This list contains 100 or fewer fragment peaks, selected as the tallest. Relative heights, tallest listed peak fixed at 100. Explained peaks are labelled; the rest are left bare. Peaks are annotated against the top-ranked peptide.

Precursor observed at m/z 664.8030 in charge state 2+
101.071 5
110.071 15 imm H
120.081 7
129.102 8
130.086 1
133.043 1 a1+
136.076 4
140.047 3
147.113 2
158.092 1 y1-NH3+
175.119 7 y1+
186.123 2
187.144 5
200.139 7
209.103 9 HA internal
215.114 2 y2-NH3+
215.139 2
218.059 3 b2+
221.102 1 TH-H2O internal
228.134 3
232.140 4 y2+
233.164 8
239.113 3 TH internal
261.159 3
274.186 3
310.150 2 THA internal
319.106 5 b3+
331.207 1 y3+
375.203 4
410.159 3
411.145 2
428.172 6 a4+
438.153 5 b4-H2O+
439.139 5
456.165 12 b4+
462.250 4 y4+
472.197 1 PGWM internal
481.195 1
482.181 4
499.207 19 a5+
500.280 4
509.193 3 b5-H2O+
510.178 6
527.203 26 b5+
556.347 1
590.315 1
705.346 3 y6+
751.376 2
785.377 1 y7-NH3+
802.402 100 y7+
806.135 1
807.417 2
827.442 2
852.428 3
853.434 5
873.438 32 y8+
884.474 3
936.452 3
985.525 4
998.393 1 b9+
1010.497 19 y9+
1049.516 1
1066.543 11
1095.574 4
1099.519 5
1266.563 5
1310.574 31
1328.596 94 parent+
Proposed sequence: C[Carbamidomethyl]GTHAPGWMVGR, probability 99%
Modifications: carbamidomethylation on C1 | Formula: C56H85N19O15S2 | Error: +0.0 ppm | Matched intensity: 68% | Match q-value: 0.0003 | Protein: UMOD/GP2/OIT3-like D8C domain-containing protein (NEMVEDRAFT_v1g242253, A7S1S9) | Residues: 498-509 | Measured neutral mass: 1327.591 Da | Order not shown by the fragments: C1-G2, G7-W8

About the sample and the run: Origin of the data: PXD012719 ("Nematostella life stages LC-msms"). Sample organism: Nematostella vectensis. The enzyme used for digestion was trypsin. Mass spectrometer: Q Exactive. Where isotope peaks gave a fragment's charge, it was converted to its singly charged m/z.